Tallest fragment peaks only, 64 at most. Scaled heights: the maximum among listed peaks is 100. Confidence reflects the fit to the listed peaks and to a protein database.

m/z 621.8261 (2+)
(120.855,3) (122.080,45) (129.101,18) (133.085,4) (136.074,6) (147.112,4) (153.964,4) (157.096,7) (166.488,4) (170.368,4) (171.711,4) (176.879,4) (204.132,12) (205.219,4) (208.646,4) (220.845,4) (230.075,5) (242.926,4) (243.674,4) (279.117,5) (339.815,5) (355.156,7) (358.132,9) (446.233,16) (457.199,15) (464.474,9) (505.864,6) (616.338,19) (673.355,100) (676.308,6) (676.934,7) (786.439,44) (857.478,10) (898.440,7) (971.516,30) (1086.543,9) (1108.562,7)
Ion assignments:
| m/z | ion |
|---|---|
| 673.355 | y9 |
| 786.439 | y10 |
| 971.516 | y13 |
| 616.338 | y8 |
| 129.101 | a2 |
| 446.233 | y6 |
| 457.199 | b6 |
| 204.132 | y2 |
| 857.478 | y11 |
| 1086.543 | y14 |
| 157.096 | b2 |
| 230.075 | DGG internal |
| 147.112 | y1 |
Likeliest peptide: GVDGGAIGGIGGGAGK [0.99]
Calculated mass: 1241.6364 Da
Explained intensity: 64%
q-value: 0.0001
Measured neutral mass: 1241.638 Da

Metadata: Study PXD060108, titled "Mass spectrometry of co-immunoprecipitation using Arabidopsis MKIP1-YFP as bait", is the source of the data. Source organism: Arabidopsis thaliana. Sample conditions: strain: Col-0; extract: anti-YFP co-immunoprecipitate. Peptides were produced with trypsin as the protease. Data acquired on Q Exactive. Fragment peaks have been charge-reduced to 1+ wherever their charge could be determined.